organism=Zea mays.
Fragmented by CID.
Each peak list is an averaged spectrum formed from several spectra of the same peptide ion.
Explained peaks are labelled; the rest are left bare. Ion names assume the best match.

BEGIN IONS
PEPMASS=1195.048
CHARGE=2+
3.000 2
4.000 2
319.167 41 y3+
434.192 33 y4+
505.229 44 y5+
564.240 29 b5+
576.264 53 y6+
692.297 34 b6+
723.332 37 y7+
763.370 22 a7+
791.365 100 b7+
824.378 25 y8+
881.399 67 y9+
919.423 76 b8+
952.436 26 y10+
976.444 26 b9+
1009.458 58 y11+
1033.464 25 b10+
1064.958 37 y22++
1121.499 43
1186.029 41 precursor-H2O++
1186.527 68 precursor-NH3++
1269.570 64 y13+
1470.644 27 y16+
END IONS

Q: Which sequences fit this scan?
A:
1) LFGMDQVQGGSPYGAGTFAADGSR	0.99

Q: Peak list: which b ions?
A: b5, b6, b7, b8, b9 and b10.